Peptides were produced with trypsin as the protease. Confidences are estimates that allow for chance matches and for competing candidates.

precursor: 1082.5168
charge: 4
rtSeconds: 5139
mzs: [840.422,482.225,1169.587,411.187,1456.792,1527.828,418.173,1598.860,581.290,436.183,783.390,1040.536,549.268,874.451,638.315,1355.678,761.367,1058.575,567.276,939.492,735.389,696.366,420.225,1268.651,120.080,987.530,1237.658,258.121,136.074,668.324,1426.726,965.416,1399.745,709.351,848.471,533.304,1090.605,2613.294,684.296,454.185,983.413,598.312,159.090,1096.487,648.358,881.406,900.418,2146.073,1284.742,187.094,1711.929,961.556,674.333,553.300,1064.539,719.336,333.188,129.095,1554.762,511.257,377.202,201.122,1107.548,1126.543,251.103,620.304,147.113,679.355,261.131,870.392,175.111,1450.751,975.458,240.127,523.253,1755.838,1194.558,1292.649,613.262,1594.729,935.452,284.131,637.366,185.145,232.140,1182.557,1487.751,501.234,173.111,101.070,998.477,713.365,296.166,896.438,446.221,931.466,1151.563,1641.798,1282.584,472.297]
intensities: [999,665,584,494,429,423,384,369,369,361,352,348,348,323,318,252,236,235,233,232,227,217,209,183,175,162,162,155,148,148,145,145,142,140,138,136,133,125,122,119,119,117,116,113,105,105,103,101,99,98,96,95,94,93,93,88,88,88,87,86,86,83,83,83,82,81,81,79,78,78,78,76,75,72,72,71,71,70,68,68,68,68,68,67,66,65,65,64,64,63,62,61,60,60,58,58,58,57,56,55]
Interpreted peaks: y1 at 147.11, y3 at 377.20, y6 at 648.36, y7 at 735.39, y8 at 848.47, y9 at 961.56, y10 at 1090.61, y11 at 1237.66, y13 at 1487.75, y24 at 2613.29, b8 at 983.41, b9 at 1096.49, y25-H2O 2+ at 1355.68, b8-H2O at 965.42, a2 at 251.10, immonium Q at 101.07, immonium F at 120.08, immonium Y at 136.07
Putative peptide: DYQNTFDVIITDSSDPEGPAASLFQQSYFELLSSALTEK, probability 90%
Mods: none
Molecular formula: C193H288N44O69
Calculated mass: 4326.0380 Da
Precursor mass error: +0.0 ppm
Matched intensity: 15%
Bonds covered: 12 of 38
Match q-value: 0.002
Neutral mass: 4326.038 Da
Residues the ladder does not order: D1-V8, I10-D15, P16-Q26, S27-Y28, S34-L36, T37-E38